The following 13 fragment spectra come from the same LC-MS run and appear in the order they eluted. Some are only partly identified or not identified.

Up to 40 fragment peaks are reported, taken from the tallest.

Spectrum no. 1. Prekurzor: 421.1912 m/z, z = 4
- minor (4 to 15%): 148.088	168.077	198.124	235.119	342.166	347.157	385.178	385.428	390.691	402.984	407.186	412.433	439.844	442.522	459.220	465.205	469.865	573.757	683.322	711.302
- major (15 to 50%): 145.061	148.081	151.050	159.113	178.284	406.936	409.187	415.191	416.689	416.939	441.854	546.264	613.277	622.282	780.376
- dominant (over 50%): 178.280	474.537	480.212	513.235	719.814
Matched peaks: none
First choice: no peptide assigned
Neutral mass: 1680.736 Da

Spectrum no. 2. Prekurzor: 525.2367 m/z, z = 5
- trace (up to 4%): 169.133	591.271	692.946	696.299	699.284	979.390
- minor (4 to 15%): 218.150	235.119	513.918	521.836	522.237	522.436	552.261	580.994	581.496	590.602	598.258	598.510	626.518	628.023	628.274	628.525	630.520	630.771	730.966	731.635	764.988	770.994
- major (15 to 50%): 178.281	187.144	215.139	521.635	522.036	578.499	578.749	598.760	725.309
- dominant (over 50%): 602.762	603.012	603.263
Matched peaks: 218.15 y2 +AK; 513.92 y13+++; 552.26 y14+++ +D; 590.60 y15+++ +D; 696.30 y18+++ +SDD; 725.31 y19+++ +S; 770.99 y20+++ +H; 215.14 b2 +LT; 187.14 a2; 521.64 precursor-H2O^5; 521.84 precursor-NH3^5; 522.04 precursor-NH3^5 13C; 522.24 precursor-NH3^5 13C2; 522.44 precursor-NH3^5 13C3
First choice: LTPHSSDDDDSSYRGREEVEEAK (confidence 65%); else something else (confidence 35%)
Neutral mass: 2621.147 Da

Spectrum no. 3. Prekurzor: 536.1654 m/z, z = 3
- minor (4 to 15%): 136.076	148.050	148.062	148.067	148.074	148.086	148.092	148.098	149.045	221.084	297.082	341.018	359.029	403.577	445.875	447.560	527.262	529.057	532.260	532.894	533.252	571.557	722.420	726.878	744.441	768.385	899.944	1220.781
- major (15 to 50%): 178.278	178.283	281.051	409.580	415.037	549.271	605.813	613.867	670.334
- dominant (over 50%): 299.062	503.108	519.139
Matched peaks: none
First choice: none found
Neutral mass: 1605.474 Da

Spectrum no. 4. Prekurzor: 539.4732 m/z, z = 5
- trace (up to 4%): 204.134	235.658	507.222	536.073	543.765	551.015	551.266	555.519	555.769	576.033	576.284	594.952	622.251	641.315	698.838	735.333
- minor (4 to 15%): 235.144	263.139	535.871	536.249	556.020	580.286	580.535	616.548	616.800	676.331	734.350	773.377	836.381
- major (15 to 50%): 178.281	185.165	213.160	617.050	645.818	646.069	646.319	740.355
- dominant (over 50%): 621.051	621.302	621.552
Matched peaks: 204.13 y2 +GK; 507.22 y4 +C[+71.0371]E; 622.25 y5 +D; 735.33 y6 +I; 836.38 y7 +T; 543.77 y9++ +IH; 594.95 y15+++; 740.36 y19+++; 773.38 y20+++ +V; 213.16 b2 +IV; 185.17 a2; 535.87 precursor-H2O^5; 536.07 precursor-NH3^5
First choice: IVYVGHELPNRAEEIHTIDC[+71.0371]EGK (confidence 90%)
Neutral mass: 2692.330 Da

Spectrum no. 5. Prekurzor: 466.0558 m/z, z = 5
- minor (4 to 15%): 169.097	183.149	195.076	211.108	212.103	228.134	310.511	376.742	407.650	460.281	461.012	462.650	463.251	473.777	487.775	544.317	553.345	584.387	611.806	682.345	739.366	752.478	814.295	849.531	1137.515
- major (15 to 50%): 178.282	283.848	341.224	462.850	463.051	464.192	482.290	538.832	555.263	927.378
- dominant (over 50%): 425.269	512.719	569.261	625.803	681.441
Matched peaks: 584.39 y5; 681.44 y6 +P; 341.22 y6++; 752.48 y7 +A; 376.74 y7++; 849.53 y8 +P; 425.27 y8++; 283.85 y8+++; 482.29 y9++ +N; 538.83 y10++ +L; 814.30 b6; 407.65 b6++; 927.38 b7 +I; 464.19 b7++; 512.72 b8++ +P; 1137.52 b9 +I; 569.26 b9++; 625.80 b10++ +I; 682.35 b11++ +L; 739.37 b12++ +N; 473.78 y9-NH3++; 462.65 precursor-NH3^5; 169.10 int(PA); 212.10 int(NP); 228.13 int(LN)
First choice: YC[+71.0371]HSHDIPIILNPAPARPLK (confidence 90%)
Neutral mass: 2325.243 Da

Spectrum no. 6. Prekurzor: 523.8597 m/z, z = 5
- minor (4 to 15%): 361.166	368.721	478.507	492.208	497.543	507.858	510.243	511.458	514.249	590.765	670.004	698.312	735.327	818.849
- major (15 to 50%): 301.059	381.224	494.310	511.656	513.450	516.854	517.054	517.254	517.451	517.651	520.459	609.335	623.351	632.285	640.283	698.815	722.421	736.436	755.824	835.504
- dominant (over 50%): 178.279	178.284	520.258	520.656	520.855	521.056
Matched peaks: none
First choice: none found
Neutral mass: 2614.262 Da

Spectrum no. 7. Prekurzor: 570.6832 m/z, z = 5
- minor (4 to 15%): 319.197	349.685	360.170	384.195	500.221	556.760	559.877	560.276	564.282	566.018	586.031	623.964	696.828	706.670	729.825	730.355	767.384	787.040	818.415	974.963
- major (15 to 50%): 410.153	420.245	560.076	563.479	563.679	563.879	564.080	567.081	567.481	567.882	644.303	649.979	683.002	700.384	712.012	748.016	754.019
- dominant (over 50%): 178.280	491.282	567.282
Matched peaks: none
First choice: not identified
Neutral mass: 2848.380 Da

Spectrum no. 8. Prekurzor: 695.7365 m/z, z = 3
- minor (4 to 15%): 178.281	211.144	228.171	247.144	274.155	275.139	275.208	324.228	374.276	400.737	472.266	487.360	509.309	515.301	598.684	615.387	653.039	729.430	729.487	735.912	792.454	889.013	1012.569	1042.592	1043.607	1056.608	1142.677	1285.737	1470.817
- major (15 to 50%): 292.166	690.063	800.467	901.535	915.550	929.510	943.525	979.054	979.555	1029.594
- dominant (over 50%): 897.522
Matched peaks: none
First choice: none found
Neutral mass: 2084.188 Da

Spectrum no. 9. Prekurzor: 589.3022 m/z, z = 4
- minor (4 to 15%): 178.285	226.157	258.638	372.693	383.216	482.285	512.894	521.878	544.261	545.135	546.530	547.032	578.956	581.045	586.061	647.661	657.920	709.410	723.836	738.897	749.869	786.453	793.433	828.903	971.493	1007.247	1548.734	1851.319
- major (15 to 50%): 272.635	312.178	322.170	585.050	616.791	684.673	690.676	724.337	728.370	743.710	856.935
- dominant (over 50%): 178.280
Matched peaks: none
First choice: no reliable match
Neutral mass: 2353.180 Da

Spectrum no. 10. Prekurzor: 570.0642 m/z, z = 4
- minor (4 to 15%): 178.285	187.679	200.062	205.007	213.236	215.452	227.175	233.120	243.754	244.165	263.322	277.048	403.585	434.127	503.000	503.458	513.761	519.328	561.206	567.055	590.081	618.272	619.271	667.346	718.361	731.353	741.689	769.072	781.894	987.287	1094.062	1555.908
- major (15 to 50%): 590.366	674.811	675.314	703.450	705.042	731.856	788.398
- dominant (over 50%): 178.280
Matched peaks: 244.17 y2 +PK; 519.33 y4 +FK; 590.37 y5 +A; 703.45 y6 +L; 618.27 b10++; 674.81 b11++ +I; 731.35 b12++ +I; 675.31 b11++ 13C
First choice: DKNEFFTHTDIIILAFKPK (confidence 90%)
Intensity explained: 24%; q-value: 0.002; Neutral mass: 2276.228 Da; Stretches of unproven order: D1-D10, F16-K17, P18-K19

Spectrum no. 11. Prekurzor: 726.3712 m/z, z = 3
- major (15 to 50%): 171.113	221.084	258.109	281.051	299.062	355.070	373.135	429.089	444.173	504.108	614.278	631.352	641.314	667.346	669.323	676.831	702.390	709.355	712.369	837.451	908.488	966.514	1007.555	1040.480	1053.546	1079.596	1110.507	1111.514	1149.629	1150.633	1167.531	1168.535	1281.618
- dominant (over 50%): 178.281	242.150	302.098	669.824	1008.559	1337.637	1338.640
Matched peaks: none
First choice: unknown
Neutral mass: 2176.092 Da

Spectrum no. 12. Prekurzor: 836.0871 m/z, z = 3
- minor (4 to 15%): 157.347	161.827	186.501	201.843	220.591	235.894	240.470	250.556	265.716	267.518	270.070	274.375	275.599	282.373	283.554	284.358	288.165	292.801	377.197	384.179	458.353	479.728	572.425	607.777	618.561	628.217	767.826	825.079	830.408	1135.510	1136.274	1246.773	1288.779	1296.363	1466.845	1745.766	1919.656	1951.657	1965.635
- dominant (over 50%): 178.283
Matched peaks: none
First choice: no peptide assigned
Neutral mass: 2505.239 Da

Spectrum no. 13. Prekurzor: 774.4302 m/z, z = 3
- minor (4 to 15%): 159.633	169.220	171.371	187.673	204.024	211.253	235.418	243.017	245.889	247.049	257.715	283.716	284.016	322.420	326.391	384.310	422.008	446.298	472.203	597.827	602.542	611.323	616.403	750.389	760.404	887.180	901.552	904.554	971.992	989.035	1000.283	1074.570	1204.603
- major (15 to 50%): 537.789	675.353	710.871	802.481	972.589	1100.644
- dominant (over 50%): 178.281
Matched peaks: none
First choice: no peptide assigned
Neutral mass: 2320.269 Da

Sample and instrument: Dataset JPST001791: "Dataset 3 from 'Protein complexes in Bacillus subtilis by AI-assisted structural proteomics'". Origin (species): Bacillus subtilis subsp. subtilis str. 168. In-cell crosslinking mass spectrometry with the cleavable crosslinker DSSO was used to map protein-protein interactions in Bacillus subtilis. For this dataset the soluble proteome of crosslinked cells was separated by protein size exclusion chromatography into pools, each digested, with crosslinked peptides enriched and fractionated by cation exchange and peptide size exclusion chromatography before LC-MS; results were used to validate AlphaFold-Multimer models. Sample details: strain: 168; material: cells, soluble proteome; treatment: in-cell crosslinking with DSSO; extract: crosslinked peptides enriched by cation exchange and size exclusion chromatography. Digestion of the proteins employed trypsin. Which instrument? Orbitrap Fusion Lumos.